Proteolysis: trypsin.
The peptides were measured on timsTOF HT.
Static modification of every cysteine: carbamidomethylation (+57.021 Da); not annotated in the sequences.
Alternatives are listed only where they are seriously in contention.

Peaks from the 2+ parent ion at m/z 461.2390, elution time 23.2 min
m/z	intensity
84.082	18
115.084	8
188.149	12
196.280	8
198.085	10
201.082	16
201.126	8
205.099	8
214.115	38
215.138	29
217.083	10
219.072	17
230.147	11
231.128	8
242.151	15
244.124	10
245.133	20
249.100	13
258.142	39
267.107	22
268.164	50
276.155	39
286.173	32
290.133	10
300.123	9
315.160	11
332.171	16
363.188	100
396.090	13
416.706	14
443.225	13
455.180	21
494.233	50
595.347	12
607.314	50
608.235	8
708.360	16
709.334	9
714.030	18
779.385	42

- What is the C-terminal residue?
  Lysine, K.

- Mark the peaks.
  y2 = 276.155; y3 = 363.188; y4 = 494.233; y5 = 607.314; y6 = 708.360; y7 = 779.385; b3 = 214.115; b4 = 315.160; y2-H2O = 258.142; int. TL = 215.138; int. SE = 217.083; int. LM = 245.133; int. ATL-H2O = 268.164; int. ATL = 286.173; K-NH3 immonium = 84.082

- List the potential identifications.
  1. AAATLMSEK: 99%